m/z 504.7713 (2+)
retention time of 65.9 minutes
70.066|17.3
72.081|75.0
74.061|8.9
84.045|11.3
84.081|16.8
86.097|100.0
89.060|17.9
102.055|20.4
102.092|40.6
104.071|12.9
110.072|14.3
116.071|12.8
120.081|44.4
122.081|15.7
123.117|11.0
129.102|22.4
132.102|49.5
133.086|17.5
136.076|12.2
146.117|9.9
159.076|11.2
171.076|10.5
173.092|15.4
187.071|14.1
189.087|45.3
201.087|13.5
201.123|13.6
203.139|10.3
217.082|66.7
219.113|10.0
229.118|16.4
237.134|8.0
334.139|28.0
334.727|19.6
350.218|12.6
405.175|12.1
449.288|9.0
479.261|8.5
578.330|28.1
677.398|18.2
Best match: SEVEVIHVP (confidence 40%) / something else (confidence 60%)
Peak assignments:
70.07	imm. P
72.08	imm. V
84.05	imm. E-H2O
86.10	imm. L/I
102.06	imm. E
110.07	imm. H
116.07	y1
189.09	a2
217.08	b2
350.22	internal-VIH
449.29	internal-VIHV
479.26	internal-EVIH

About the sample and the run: Species of origin: Homo sapiens. Experimental condition: strain: HMy2.C1R transfected with HLA-B*40:02; material: B lymphoblastoid cells; extract: HLA class I-bound peptides (W6/32 immunoaffinity, acid elution). The peptides were measured without protease digestion. Mass spectrometer Q Exactive, fragmentation HCD.